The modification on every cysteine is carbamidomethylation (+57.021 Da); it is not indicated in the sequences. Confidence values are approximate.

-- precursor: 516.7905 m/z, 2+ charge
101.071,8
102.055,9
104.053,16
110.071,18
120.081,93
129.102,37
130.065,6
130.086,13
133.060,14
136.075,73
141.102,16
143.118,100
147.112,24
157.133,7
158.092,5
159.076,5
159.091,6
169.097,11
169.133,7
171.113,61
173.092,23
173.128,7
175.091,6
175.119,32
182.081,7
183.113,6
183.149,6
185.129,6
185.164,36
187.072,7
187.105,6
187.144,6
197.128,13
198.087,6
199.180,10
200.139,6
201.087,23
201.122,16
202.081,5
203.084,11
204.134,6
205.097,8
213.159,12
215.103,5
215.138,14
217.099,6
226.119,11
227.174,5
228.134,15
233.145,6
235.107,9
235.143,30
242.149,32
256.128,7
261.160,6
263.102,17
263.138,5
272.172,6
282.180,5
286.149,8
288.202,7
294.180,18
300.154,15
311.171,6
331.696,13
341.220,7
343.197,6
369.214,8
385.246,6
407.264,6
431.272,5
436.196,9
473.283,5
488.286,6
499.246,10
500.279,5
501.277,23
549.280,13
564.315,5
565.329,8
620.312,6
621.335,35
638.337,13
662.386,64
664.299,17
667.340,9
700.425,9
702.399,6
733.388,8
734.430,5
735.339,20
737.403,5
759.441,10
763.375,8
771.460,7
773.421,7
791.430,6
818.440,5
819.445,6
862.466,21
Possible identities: {"GLAEPGTLFK": "very strong, 99%"}
Modifications: none; Neutral mass: 1031.566 Da
Peak labels: 102.055 is immonium E, 120.081 is immonium F, 129.102 is y(1)-H2O, 130.086 is y(1)-NH3, 143.118 is a(2), 147.112 is y(1), 171.113 is b(2), 242.149 is b(3), 256.128 is int PGT, 294.180 is y(2), 331.696 is y(6)^2, 369.214 is int PGTL, 407.264 is y(3), 565.329 is y(5), 662.386 is y(6), 773.421 is y(7)-H2O, 791.430 is y(7), 862.466 is y(8)

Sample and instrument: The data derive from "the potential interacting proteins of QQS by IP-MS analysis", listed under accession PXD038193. organism=Arabidopsis thaliana. Experimental condition: material: anthers; time: flower stage 12-15; genotype: QQS overexpression (35S:QQS-GFP); extract: anti-GFP immunoprecipitation. Digest: trypsin. For these measurements the instrument was LTQ and fragmentation was done by HCD.